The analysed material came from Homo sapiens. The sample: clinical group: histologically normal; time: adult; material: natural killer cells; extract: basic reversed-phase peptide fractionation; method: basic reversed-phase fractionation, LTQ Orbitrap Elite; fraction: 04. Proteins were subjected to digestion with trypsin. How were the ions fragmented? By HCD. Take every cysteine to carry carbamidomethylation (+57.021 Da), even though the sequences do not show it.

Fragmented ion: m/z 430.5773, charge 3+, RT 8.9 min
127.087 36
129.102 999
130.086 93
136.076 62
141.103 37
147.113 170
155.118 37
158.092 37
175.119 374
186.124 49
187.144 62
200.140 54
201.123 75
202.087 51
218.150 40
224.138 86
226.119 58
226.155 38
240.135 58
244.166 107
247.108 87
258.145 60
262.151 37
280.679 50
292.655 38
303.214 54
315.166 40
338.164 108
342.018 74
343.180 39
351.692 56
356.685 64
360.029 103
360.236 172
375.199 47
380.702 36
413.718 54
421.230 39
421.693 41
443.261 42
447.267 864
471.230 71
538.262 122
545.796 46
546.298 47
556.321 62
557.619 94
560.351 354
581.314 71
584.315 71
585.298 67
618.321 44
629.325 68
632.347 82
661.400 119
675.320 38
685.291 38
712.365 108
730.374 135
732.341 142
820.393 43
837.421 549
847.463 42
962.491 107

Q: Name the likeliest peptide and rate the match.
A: KAKDDATLSGKR (confidence 99%)

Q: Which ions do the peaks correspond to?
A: y4 = 447.267; y1 = 175.119; y5 = 560.351; y3 = 360.236; b7 = 730.374; y6 = 661.400; b7-18 = 712.365; y9 = 962.491; y4^2 = 224.138; int LS = 201.123; y11^2 = 581.314; b6 = 629.325; b7-18^2 = 356.685; int LSG = 258.145; int LSG-18 = 240.135; b2 = 200.140; y2 = 303.214; b8-17^2 = 413.718; y5^2 = 280.679; int GK = 186.124; y10^2 iso1 = 546.298; y10^2 = 545.796; y8 = 847.463; b4 = 443.261; b6^2 = 315.166; y1-17 = 158.092

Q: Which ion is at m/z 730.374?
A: The signal at m/z 730.374 is annotated b7: the first 7 residues (KAKDDAT), charge 1+.

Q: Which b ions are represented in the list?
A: b2, b4, b6 and b7.